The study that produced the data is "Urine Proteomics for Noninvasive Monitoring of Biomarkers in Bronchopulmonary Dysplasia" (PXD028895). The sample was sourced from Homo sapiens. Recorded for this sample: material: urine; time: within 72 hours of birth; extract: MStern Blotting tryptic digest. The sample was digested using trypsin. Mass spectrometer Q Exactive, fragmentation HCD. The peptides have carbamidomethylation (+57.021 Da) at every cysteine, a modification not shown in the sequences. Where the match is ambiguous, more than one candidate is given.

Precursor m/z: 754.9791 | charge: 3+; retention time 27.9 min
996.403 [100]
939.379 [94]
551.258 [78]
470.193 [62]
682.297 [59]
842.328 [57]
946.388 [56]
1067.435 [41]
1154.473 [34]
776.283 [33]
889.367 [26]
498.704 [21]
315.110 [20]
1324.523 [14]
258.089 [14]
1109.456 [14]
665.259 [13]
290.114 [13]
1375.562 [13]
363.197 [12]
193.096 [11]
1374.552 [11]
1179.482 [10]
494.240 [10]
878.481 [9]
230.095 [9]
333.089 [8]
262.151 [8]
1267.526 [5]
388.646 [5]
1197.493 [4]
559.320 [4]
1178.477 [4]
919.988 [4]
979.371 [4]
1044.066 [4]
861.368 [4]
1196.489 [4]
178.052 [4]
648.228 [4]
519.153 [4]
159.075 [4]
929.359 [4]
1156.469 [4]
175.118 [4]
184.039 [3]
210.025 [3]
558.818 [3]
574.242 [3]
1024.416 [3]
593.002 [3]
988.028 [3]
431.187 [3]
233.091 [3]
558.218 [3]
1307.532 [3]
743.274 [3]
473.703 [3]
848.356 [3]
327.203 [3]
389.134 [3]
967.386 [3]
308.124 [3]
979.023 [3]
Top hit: [Formyl]-KEDSCQLGYSAGPCMGMTSR
Chance of being right: 0.60
Alternative assignments: KEDS[Formyl]CQLGYSAGPCMGMTSR (prob. 0.20)
Source protein: Protein AMBP (AMBP, P02760)
Taxon: Homo sapiens
Neutral mass: 2261.915 Da
Fragment matches under the best match:
y1 175.118
y2 262.151
y3 363.197
y4 494.240
y5 551.258
y6 682.297
y7 842.328
y8 939.379
y8 2+ 470.193
y9 996.403
y9 2+ 498.704
y10 1067.435
y11 1154.473
y13 1374.552
b5 648.228
b6 776.283
b6 2+ 388.646
b7 889.367
b8 946.388
b8 2+ 473.703
b9 1109.456
b10 1196.489
b11 1267.526
y9-NH3 979.371
b8-NH3 929.359
b10-H2O 1178.477
a7 861.368
internal SA 159.075
internal PC-CO 230.095
internal PC 258.089
internal GMT 290.114
internal GYS 308.124
internal GPC 315.110
b10 M+1 1197.493
y13 M+1 1375.562